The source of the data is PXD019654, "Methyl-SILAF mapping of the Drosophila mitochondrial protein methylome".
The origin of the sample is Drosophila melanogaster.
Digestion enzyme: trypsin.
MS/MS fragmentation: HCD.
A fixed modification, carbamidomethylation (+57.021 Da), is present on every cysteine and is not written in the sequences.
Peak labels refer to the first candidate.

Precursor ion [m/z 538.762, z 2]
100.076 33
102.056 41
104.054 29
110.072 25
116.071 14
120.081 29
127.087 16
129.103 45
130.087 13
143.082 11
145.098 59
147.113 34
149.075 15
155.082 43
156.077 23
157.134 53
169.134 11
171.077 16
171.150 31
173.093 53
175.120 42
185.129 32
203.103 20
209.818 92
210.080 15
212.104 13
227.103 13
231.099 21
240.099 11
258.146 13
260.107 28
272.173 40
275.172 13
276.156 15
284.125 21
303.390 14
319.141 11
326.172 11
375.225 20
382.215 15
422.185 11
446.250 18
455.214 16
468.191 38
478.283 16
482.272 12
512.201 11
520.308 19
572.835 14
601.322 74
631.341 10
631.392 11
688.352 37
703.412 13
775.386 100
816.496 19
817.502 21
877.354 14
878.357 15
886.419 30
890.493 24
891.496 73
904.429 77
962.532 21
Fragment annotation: 102.06 imm. E, 129.10 y1-H2O, 130.09 y1-NH3, 145.10 a2, 147.11 y1, 155.08 b2-H2O, 173.09 b2, 258.15 y2-H2O, 276.16 y2, 284.13 b3-H2O, 326.17 int. PEV, 375.23 y3, 455.21 int. PEVE, 601.32 y5, 688.35 y6, 775.39 y7, 886.42 y8-H2O, 904.43 y8
Possible peptides:
1) ATESSPEVEK, firm
Elemental formula: C44H73N11O20
Explained intensity: 40%
Observed mass: 1075.509 Da